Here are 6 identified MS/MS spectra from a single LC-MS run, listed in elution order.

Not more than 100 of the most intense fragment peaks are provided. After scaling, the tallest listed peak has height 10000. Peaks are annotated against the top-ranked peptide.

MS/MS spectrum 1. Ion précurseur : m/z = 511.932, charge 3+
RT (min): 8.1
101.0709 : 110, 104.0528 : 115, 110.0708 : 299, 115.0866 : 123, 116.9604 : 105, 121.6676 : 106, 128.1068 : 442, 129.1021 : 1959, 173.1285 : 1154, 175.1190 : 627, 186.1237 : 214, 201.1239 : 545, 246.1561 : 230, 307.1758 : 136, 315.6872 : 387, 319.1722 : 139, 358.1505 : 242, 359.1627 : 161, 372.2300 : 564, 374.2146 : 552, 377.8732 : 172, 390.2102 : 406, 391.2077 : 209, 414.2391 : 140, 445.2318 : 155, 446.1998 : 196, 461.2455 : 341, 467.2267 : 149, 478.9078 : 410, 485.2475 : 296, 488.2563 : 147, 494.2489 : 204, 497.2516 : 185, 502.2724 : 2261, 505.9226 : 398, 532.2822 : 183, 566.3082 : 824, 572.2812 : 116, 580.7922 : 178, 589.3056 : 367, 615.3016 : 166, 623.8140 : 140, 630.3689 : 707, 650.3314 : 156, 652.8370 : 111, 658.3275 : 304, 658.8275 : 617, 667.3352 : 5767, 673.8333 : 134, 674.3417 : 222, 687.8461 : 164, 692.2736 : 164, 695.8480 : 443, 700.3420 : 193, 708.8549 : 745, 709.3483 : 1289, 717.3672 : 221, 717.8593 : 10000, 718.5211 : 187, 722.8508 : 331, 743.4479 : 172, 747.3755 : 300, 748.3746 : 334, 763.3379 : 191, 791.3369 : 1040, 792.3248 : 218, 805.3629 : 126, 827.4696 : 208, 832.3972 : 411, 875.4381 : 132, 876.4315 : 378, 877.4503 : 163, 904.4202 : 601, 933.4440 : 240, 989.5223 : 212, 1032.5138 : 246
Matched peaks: y1 175.1190, y2 246.1561, y3 374.2146, y4 502.2724, y5 630.3689, y5^2+ 315.6872, y6 743.4479, y6^2+ 372.2300, y8^2+ 488.2563, y9^2+ 566.3082, y10^2+ 623.8140, y11^2+ 667.3352, y12^2+ 717.8593, y12^3+ 478.9078, b2 201.1239, b7 791.3369, b8 904.4202, b9 1032.5138, b10^2+ 580.7922, y4-NH3 485.2475, y5-NH3^2+ 307.1758, y10-NH3^2+ 615.3016, y11-H2O^2+ 658.3275, y11-NH3^2+ 658.8275, y12-H2O^2+ 708.8549, y12-NH3^2+ 709.3483, b10-NH3^2+ 572.2812, a2 173.1285, a7 763.3379, Imm-Q 101.0709
Candidate: VTSDRCELKQQAR, probability 0.99
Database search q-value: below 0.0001
From protein: Polymer-forming cytoskeletal protein (Amuc_1317, B2URQ6)
Organism: Akkermansia muciniphila
Apparently also in the isolation window: GKYGHIQGTGAAAGSR (3+, m/z 510.93): b2 186.1237, y3 319.1722, y4 390.2102, y5 461.2455, y6 532.2822, y7 589.3056, y9 747.3755, y10 875.4381

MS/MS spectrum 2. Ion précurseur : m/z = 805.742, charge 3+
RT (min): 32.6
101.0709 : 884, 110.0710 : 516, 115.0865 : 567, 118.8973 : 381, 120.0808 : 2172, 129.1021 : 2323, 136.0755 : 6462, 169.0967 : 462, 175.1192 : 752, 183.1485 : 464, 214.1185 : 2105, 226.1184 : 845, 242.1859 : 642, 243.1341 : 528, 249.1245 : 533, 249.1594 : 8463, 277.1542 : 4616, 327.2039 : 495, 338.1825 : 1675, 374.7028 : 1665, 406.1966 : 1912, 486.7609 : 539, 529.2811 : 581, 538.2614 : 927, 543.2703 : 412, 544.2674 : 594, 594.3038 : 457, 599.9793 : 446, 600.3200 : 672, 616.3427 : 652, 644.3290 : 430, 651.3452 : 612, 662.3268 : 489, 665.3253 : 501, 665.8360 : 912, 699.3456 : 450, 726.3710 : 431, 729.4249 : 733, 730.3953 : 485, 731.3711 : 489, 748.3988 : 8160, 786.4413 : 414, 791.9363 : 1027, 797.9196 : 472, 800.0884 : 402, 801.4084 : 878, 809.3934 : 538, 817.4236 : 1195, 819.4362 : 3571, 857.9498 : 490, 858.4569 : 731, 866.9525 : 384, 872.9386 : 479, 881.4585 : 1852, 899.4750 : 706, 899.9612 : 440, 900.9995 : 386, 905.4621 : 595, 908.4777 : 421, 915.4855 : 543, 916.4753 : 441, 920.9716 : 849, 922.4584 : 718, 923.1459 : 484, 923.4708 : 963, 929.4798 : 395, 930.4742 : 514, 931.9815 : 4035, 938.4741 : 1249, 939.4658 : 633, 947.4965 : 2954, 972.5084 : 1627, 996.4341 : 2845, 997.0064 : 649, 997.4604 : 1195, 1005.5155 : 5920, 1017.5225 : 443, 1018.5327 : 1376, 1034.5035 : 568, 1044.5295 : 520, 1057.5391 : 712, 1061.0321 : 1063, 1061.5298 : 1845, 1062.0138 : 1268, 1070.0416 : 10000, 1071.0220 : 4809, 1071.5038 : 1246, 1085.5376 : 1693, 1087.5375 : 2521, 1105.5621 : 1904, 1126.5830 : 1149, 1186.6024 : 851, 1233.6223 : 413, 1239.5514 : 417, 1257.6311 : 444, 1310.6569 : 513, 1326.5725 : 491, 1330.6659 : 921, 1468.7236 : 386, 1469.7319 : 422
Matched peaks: y1 175.1192, y2 338.1825, y4 538.2614, y5 651.3452, y6 748.3988, y6^2+ 374.7028, y7 819.4362, y8 947.4965, y9 1018.5327, y10 1105.5621, y11 1233.6223, y12 1330.6659, y12^2+ 665.8360, y14^2+ 817.4236, y15^2+ 881.4585, y16^2+ 931.9815, y17^2+ 1005.5155, y18^2+ 1070.0416, y19^2+ 1126.5830, b2 277.1542, b3 406.1966, b7 938.4741, b8 1085.5376, b8^2+ 543.2703, b10 1310.6569, b11^2+ 699.3456, b12 1468.7236, y6-H2O 730.3953, y6-NH3 731.3711, y8-H2O 929.4798, y8-NH3 930.4742, y15-NH3^2+ 872.9386, y16-NH3^2+ 923.4708, y17-NH3^2+ 997.0064, y18-H2O^2+ 1061.0321, y18-NH3^2+ 1061.5298, a2 249.1594, internal-AP 169.0967, internal-PQ 226.1184, internal-LE 243.1341, internal-FT 249.1245, Imm-Q 101.0709, Imm-F 120.0808, Imm-Y 136.0755, b12 M+1 1469.7319
Candidate: YLEFTQRFPQSAQAPLAEYR, probability 0.99
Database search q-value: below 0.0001
From protein: Tetratricopeptide TPR_2 repeat protein (Amuc_1240, B2URI0)
Organism: Akkermansia muciniphila
Apparently also in the isolation window: VNLKPTEFDKDSINITFAVDGGELSRPEK (4+, m/z 805.67): b2 214.1185, b3 327.2039, y5 616.3427, y6 729.4249, y8 915.4855, y9 972.5084, b9 1044.5295, y10 1087.5375, y11 1186.6024

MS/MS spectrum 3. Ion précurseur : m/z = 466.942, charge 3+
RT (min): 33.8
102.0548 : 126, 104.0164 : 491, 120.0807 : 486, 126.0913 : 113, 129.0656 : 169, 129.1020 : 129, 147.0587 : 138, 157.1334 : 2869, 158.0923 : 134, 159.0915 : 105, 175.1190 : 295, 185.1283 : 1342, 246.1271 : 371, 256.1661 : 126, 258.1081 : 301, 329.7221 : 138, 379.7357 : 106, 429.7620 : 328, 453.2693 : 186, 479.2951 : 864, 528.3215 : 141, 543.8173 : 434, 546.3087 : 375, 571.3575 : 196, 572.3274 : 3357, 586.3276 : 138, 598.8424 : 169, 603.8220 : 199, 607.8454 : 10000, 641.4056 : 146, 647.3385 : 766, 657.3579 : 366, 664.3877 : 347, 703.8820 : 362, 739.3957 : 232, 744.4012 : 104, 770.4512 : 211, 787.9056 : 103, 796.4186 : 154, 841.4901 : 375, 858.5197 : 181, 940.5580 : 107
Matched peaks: y1 175.1190, y5^2+ 329.7221, y7 858.5197, y7^2+ 429.7620, y8^2+ 479.2951, y9^2+ 543.8173, y10^2+ 572.3274, y11^2+ 607.8454, y12^2+ 664.3877, b2 185.1283, b3 256.1661, y1-NH3 158.0923, y4-NH3 528.3215, y5-NH3 641.4056, y6-NH3 770.4512, y7-NH3 841.4901, y8-NH3 940.5580, y11-H2O^2+ 598.8424, a2 157.1334, internal-AG 129.0656, internal-AGE 258.1081, Imm-E 102.0548
Candidate: ALAGEVAELIRTR, probability 0.99
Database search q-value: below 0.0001
From protein: Glucosamine-6-phosphate deaminase (nagB, B2UN29)
Organism: Akkermansia muciniphila

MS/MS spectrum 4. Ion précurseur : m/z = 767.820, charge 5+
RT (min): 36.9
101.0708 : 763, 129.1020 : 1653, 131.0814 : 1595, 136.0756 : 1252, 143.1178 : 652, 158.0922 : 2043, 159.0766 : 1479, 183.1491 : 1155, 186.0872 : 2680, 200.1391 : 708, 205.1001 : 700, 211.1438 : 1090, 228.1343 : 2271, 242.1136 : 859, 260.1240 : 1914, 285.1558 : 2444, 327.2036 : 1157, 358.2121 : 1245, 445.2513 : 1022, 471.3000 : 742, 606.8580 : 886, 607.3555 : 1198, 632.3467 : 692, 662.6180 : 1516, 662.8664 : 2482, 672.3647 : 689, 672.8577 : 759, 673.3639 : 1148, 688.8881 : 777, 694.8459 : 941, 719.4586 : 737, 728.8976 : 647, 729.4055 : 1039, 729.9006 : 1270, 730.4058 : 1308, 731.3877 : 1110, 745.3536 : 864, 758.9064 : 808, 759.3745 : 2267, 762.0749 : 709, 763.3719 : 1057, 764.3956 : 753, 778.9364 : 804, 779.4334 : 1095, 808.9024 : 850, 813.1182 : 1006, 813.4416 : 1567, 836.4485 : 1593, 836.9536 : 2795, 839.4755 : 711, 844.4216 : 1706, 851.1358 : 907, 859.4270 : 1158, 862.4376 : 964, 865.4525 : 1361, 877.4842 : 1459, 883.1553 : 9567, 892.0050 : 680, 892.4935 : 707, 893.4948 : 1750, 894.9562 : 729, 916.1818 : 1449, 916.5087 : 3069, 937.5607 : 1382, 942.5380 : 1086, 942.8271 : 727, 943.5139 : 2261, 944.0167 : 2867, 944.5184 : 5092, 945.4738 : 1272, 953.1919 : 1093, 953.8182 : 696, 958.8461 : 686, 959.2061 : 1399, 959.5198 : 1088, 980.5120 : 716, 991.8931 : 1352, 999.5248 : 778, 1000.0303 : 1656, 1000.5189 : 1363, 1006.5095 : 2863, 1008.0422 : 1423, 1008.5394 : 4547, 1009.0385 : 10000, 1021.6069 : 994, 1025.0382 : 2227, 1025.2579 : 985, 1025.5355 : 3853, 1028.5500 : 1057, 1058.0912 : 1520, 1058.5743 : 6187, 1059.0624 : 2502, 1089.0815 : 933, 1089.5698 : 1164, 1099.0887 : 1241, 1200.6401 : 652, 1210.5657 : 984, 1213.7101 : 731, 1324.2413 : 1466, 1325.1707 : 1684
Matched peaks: y4 445.2513, y8 865.4525, y11 1210.5657, y19^2+ 1025.0382, y20^2+ 1089.0815, y22^3+ 813.1182, y24^2+ 1324.2413, y24^3+ 883.1553, y25^3+ 916.1818, y26^3+ 958.8461, y27^3+ 991.8931, b2 159.0766, b3 260.1240, b8 763.3719, b9 862.4376, b11 1089.5698, b18^2+ 942.5380, b3-H2O 242.1136, b8-H2O 745.3536, b9-H2O 844.4216, a2 131.0814, parent^4+ 959.5198, internal-VVQ 327.2036, internal-PLF 358.2121, internal-PLFI 471.3000, Imm-Q 101.0708, Imm-Y 136.0756, y25^3+ M+1 916.5087, y19^2+ M+1 1025.5355
Candidate: SATMTTGLVVQVPLFIKPGEKISVKTEDGSYLGRVN, probability 0.90
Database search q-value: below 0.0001
From protein: Elongation factor P (efp, B2UQH2)
Organism: Akkermansia muciniphila

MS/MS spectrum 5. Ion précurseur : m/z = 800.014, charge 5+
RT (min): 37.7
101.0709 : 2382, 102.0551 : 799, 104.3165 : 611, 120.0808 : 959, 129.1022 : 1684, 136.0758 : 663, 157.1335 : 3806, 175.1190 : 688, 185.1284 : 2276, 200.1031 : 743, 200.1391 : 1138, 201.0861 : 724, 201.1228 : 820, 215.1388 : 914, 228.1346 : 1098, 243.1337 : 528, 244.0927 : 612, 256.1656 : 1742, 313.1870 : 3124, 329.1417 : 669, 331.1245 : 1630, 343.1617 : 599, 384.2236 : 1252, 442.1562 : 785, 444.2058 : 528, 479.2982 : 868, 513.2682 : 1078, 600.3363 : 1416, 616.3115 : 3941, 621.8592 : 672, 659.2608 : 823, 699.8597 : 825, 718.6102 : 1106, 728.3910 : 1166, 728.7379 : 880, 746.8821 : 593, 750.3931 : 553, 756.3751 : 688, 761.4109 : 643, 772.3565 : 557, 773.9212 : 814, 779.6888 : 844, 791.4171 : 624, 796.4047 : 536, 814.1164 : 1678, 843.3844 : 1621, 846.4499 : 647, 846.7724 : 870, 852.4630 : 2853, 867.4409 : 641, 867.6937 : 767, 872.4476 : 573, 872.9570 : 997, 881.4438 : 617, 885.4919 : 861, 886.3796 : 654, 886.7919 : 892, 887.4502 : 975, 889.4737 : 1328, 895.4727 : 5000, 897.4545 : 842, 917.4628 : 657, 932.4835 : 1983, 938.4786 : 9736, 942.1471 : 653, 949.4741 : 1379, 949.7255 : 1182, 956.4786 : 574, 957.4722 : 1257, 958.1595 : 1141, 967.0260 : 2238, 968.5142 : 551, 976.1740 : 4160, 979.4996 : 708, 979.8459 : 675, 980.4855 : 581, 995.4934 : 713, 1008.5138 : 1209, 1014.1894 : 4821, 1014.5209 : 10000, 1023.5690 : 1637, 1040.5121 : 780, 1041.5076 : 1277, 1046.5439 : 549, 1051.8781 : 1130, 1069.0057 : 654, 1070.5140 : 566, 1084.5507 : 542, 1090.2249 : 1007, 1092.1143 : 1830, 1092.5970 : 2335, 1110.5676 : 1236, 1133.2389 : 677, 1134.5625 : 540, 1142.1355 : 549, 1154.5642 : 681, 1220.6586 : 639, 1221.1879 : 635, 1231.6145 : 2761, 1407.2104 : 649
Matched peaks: y1 175.1190, y8^2+ 479.2982, y11^2+ 621.8592, y16^2+ 885.4919, y17^2+ 967.0260, y18^2+ 1023.5690, y19^2+ 1092.1143, y19^3+ 728.3910, y20^3+ 761.4109, y22^2+ 1220.6586, y22^3+ 814.1164, y23^3+ 852.4630, y24^3+ 895.4727, y25^2+ 1407.2104, y25^3+ 938.4786, y26^3+ 976.1740, y27^3+ 1014.1894, y28^3+ 1051.8781, y29^3+ 1090.2249, b2 185.1284, b3 313.1870, b4 384.2236, b5 513.2682, b9 843.3844, b10 956.4786, b11 1070.5140, y5-NH3 600.3363, a2 157.1335, parent-H2O^5+ 796.4047, internal-QA 200.1031, internal-AK 200.1391, internal-AE 201.0861, internal-TV 201.1228, internal-IE-CO 215.1388, internal-IN 228.1346, internal-IE 243.1337, internal-GAD 244.0927, internal-SGAD 331.1245, internal-DIN 343.1617, Imm-Q 101.0709, Imm-E 102.0551, Imm-Y 136.0758, y27^3+ M+1 1014.5209
Candidate: AIQAESGADINIEEDGTVHIYAAKQEGLDRALELVTR, probability 0.99
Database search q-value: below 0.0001
From protein: Polyribonucleotide nucleotidyltransferase (pnp, B2UNA9)
Organism: Akkermansia muciniphila

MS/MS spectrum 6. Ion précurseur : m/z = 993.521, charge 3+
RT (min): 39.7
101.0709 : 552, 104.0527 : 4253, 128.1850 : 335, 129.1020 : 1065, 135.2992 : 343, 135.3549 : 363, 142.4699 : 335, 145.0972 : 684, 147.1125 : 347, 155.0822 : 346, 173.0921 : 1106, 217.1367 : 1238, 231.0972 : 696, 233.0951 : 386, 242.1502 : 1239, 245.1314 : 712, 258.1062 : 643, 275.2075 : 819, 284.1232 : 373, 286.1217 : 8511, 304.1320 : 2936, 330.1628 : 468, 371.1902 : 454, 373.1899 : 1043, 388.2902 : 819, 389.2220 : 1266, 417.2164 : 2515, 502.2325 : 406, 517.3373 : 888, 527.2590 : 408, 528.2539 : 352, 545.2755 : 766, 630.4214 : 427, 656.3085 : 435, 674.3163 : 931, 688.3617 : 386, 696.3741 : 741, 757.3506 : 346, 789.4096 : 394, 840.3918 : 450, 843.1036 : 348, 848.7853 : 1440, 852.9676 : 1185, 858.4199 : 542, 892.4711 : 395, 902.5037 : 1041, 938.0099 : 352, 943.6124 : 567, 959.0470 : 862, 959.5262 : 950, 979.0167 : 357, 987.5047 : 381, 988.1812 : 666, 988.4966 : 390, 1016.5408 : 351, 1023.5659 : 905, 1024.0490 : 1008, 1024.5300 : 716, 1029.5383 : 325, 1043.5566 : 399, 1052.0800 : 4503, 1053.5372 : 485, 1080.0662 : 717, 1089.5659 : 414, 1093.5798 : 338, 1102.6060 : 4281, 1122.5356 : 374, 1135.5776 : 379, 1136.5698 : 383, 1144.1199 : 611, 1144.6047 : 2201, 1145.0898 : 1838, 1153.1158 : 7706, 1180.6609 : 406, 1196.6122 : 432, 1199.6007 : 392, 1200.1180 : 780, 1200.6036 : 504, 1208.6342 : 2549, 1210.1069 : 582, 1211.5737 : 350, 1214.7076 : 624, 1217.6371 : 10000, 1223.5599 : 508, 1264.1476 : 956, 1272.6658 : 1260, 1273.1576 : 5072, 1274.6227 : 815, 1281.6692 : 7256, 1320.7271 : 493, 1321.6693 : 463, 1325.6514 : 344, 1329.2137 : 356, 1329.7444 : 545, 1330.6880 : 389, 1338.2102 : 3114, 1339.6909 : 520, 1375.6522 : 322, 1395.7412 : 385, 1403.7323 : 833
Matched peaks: y1 147.1125, y2 275.2075, y3 388.2902, y4 517.3373, y5 630.4214, y10 1214.7076, y11 1329.7444, y14^2+ 852.9676, y15^2+ 902.5037, y16^2+ 959.0470, y17^2+ 1023.5659, y18^2+ 1052.0800, y19^2+ 1102.6060, y20^2+ 1153.1158, y21^2+ 1217.6371, y22^2+ 1281.6692, y23^2+ 1338.2102, y24^2+ 1403.7323, b2 173.0921, b3 304.1320, b4 417.2164, b5 545.2755, b6 674.3163, b12 1274.6227, y1-H2O 129.1020, y18-NH3^2+ 1043.5566, y19-H2O^2+ 1093.5798, y20-H2O^2+ 1144.1199, y20-NH3^2+ 1144.6047, y21-H2O^2+ 1208.6342, y22-H2O^2+ 1272.6658, y22-NH3^2+ 1273.1576, y23-H2O^2+ 1329.2137, b2-H2O 155.0822, b3-H2O 286.1217, b5-H2O 527.2590, b5-NH3 528.2539, b6-H2O 656.3085, b7-H2O 757.3506, a2 145.0972, a4 389.2220, parent-H2O^3+ 987.5047, internal-ML-CO 217.1367, internal-ET 231.0972, internal-TM 233.0951, internal-LQ 242.1502, internal-ML 245.1314, internal-QE 258.1062, internal-LQE 371.1902, internal-MLQ 373.1899, internal-MLQE 502.2325, Imm-Q 101.0709, Imm-M 104.0527
Candidate: ATMLQETTGELVFEVDRDANKIEIKK, probability 0.99
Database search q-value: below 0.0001
From protein: Large ribosomal subunit protein uL23 (rplW, B2UMT8)
Organism: Akkermansia muciniphila

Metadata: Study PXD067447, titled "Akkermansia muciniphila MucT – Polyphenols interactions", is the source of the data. Organism: Akkermansia muciniphila ATCC BAA-835. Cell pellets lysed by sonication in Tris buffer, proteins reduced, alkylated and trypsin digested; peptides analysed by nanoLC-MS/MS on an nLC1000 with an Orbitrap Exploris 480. Cleaved with trypsin. Spectra from Orbitrap Exploris 480, fragmentation method HCD.